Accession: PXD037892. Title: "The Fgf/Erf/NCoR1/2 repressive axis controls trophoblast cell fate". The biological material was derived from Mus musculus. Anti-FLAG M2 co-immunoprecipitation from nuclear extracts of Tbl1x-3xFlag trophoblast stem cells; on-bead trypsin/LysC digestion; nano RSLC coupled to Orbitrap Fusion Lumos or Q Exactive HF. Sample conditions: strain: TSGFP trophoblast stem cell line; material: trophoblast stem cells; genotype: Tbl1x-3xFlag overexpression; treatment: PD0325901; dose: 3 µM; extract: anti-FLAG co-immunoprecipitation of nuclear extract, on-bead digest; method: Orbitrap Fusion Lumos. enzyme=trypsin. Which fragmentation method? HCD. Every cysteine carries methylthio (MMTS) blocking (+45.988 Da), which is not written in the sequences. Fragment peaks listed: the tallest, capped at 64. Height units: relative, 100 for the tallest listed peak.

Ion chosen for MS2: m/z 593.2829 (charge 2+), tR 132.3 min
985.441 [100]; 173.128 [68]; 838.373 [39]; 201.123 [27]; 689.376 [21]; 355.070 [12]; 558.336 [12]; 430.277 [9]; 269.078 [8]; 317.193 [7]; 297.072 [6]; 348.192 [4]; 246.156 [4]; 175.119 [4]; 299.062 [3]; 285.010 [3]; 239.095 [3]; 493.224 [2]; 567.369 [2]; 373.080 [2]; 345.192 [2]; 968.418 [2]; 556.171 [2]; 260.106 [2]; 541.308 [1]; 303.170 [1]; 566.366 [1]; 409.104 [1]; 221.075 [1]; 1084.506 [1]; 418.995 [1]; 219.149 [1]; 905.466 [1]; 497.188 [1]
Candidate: TVFCMQLAAR, probability 0.99
PTMs: only the fixed ones; Monoisotopic mass: 1184.5504 Da; Mass error: +0.7 ppm; Bond coverage: 9 of 9; Observed mass: 1184.551 Da; Order not fixed by the main ion series: none
Peak assignments:
173.128  a2
175.119  y1
201.123  b2
246.156  y2
260.106  int MQ
269.078  int FC-CO
297.072  int FC
317.193  y3
345.192  y6^2
348.192  b3
409.104  int CMQ
430.277  y4
493.224  y8^2
497.188  b4
541.308  y5-NH3
556.171  int FCMQ
558.336  y5
689.376  y6
838.373  y7
968.418  y8-NH3
985.441  y8
1084.506  y9